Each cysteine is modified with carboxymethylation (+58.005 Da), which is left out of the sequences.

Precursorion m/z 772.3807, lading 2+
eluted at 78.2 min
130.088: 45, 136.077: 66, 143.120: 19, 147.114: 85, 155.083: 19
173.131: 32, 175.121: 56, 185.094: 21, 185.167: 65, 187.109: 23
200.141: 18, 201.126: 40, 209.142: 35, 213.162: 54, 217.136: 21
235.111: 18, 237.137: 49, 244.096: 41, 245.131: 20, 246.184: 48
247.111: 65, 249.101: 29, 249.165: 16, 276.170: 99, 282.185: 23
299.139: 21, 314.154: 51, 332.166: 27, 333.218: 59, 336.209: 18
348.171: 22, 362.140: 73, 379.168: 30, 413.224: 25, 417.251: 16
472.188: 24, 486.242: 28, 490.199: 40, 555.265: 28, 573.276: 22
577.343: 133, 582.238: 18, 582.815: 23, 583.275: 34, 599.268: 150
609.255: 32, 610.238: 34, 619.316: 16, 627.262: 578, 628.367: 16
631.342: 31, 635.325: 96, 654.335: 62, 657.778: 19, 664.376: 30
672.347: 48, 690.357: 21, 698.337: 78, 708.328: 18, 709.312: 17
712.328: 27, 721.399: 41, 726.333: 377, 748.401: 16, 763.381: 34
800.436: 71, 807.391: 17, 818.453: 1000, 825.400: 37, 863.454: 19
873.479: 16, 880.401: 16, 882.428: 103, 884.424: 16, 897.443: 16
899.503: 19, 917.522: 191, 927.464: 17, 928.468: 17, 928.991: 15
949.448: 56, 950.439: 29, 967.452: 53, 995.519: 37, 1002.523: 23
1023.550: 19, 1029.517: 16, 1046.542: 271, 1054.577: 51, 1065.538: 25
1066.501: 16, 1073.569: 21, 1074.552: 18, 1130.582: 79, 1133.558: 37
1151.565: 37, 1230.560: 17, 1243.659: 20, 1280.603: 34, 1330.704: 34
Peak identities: {"y_1 +K": 147.114, "y_2 +V": 246.184, "y_3 +S": 333.218, "y_5 +PF": 577.343, "y_6 +S": 664.376, "y_7 +G": 721.399, "y_8 +P": 818.453, "y_9 +V": 917.522, "y_10 +H": 1054.577, "b_2 +[Formyl]-FA": 247.111, "b_3 +D": 362.140, "b_4 +Q": 490.199, "b_5 +H": 627.262, "b_6 +V": 726.333, "b_8 +PG": 880.401, "y_1-NH3": 130.088, "y_8-H2O": 800.436, "y_9-H2O": 899.503, "y_11-H2O^2": 582.815, "b_4-H2O": 472.188, "b_5-H2O": 609.255, "b_5-NH3": 610.238, "b_6-H2O": 708.328, "b_6-NH3": 709.312, "a_5": 599.268, "a_6": 698.337, "p-H2O^2": 763.381, "internal-PG": 155.083, "internal-SP": 185.094, "internal-SV": 187.109, "internal-HV-CO": 209.142, "internal-PF-CO": 217.136, "internal-FS": 235.111, "internal-HV": 237.137, "internal-DQ": 244.096, "internal-PF": 245.131, "internal-SPF-H2O": 314.154, "internal-SPF": 332.166, "internal-PGSPF": 486.242, "internal-PGSPFS": 573.276}
Leading candidate: [Formyl]-FADQHVPGSPFSVK
Certainty: 85%
Molecular formula: C71H102N18O21 | Error: +0.1 ppm | Bonds covered: 11 of 13 | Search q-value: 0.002 | Order taken from the database: F1-A2, P10-F11

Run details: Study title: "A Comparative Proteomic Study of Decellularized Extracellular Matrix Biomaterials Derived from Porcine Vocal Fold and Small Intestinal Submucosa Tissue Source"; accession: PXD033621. Taxon: Sus scrofa. Conditions of this sample: material: small intestinal submucosa; treatment: decellularized (commercial). Proteins were subjected to digestion with trypsin. The instrument was Orbitrap Fusion.